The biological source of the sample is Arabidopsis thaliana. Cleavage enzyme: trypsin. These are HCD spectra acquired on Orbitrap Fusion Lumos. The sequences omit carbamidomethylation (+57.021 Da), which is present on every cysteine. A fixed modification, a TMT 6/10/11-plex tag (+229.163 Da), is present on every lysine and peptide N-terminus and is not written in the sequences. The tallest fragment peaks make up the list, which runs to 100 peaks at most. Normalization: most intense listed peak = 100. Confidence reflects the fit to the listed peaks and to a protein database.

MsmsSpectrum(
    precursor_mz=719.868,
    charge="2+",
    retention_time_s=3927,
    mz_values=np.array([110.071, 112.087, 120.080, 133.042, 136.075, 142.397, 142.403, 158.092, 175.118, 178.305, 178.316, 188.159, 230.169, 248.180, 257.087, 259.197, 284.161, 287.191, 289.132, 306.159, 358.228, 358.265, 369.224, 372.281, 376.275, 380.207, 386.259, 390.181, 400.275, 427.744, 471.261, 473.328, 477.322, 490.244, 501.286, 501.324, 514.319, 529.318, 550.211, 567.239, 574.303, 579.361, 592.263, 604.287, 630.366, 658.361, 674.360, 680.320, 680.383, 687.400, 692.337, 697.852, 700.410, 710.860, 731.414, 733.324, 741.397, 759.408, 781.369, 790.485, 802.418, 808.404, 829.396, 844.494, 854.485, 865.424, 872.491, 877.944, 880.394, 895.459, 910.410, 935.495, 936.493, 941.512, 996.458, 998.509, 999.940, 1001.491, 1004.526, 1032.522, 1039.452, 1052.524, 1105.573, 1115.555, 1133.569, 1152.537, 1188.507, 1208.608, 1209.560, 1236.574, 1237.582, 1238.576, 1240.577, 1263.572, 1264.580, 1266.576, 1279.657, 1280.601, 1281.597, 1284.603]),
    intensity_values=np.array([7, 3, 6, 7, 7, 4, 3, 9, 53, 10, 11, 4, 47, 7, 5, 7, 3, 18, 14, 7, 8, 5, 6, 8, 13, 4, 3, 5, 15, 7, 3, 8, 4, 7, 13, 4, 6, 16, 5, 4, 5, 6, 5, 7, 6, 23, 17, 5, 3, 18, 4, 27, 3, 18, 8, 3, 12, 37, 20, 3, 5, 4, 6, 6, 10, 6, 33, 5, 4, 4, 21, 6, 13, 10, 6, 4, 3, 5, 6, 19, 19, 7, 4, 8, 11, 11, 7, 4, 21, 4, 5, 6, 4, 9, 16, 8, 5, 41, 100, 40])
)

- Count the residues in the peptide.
  10 residues in total.

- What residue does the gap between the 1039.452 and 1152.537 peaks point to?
  The residue matching the gap of 113.085 is leucine or isoleucine (L/I), residue mass 113.084.

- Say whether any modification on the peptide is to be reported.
  No, none.

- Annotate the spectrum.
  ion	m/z
y1 +R	175.118
y2 +M	306.159
y4 +CT	567.239
y5 +L	680.320
y6 +T	781.369
y7 +E	910.410
y8 +E	1039.452
y9 +L	1152.537
b1 +G	287.191
b2 +L	400.275
b3 +E	529.318
b4 +E	658.361
b5 +T	759.408
b6 +L	872.491
b7 +C	1032.522
b8 +T	1133.569
y1-NH3	158.092
y2-NH3	289.132
y3-NH3	390.181
y4-NH3	550.211
b5-H2O	741.397
b6-H2O	854.485
b8-H2O	1115.555
a1	259.197
a2	372.281
a3	501.324
a4	630.366
a5	731.414
a6	844.494
a7	1004.526
a8	1105.573
p-H2O(2+)	710.860
immonium R-NH3	112.087
immonium C(cam)	133.042
whole tag	230.169

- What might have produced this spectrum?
  GLEETLCTMR - confident, 99%

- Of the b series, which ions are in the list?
  b1, b2, b3, b4, b5, b6, b7 and b8.

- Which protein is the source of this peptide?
  12S seed storage protein CRB (CRB, P15456), residues 270 to 279.

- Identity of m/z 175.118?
  That's y1 at m/z 175.118, in other words the last residue (R), charge 1+.